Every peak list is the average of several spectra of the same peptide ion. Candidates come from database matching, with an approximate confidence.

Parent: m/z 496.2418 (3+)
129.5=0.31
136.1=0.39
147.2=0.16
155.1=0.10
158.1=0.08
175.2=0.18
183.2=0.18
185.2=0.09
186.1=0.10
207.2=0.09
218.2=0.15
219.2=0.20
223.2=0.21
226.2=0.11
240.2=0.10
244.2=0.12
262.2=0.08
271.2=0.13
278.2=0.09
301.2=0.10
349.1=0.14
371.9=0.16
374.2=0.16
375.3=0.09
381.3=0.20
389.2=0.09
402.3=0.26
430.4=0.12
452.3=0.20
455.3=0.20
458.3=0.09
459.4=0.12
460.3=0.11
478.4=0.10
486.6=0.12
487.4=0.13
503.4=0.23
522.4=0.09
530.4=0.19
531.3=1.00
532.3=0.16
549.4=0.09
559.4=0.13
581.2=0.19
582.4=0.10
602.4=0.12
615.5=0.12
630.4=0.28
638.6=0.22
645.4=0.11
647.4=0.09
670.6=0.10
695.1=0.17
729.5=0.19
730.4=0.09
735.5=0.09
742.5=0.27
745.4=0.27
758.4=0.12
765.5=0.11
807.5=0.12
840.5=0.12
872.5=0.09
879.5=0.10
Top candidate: RNMEVQNYAYAK
Confidence in the match: 99%
Formula: C64H99N19O20S; Calculated monoisotopic mass: 1485.7034 Da; Bonds covered: 10 of 11
Peak identities:
- imm(Y), 136.1
- y1, 147.2
- y2, 218.2
- b2, 271.2
- a3, 374.2
- y3, 381.3
- b3, 402.3
- y4, 452.3
- b4, 531.3
- b4 isotope, 532.3
- a5, 602.4
- y5, 615.5
- b5, 630.4
- y6, 729.5
- y6 isotope, 730.4
- b6, 758.4
- b7, 872.5

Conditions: Derived from Zea mays. Ions fragmented via HCD. Fragments were measured at unit resolution, so match them within 0.5 m/z.